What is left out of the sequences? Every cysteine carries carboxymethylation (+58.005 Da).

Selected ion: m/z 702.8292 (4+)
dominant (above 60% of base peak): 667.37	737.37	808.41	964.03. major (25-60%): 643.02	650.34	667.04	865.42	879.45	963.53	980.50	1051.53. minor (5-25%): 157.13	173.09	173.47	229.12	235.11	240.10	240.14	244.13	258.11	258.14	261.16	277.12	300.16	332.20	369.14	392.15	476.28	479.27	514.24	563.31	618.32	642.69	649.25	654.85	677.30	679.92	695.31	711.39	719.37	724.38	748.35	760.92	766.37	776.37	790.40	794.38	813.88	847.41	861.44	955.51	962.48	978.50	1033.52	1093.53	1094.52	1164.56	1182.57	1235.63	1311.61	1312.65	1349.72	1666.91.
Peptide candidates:
1) EKLCYVALDFEQEMATAASSSSLEK (firm, 99%)
Elemental formula: C120H190N28O45S2 | Theoretical neutral mass: 2807.2881 Da | Precursor mass error: -0.2 ppm | Share of listed intensity explained: 54% | Bonds covered: 16 of 24 | Precursor neutral mass: 2807.288 Da | Stretches of unproven order: E1-K2, L3-Y5, F10-Q12, S22-K25
Fragment annotation: 476.28 -> y4; 563.31 -> y5; 650.34 -> y6; 737.37 -> y7; 808.41 -> y8; 879.45 -> y9; 980.50 -> y10; 1051.53 -> y11; 1182.57 -> y12; 1311.61 -> y13; 258.14 -> b2; 695.31 -> b5; 794.38 -> b6; 865.42 -> b7; 978.50 -> b8; 1093.53 -> b9; 813.88 -> b13 2+; 719.37 -> y7-H2O; 790.40 -> y8-H2O; 861.44 -> y9-H2O; 962.48 -> y10-H2O; 1033.52 -> y11-H2O; 1164.56 -> y12-H2O; 240.14 -> b2-H2O; 514.24 -> b4-H2O; 677.30 -> b5-H2O; 776.37 -> b6-H2O; 847.41 -> b7-H2O; 173.09 -> int AT; 229.12 -> int LD; 240.10 -> int EQ-H2O; 244.13 -> int ATA; 258.11 -> int EQ; 277.12 -> int FE; 300.16 -> int ALD; 392.15 -> int DFE

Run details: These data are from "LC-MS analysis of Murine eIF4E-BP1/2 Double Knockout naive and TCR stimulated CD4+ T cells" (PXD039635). Sample source (organism): Mus musculus. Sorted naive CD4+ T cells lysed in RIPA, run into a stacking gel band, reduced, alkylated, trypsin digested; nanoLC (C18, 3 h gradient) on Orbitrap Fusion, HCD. Conditions of this sample: material: CD4+ T cells. Protease for the digest: trypsin. The spectra were recorded on Orbitrap Fusion.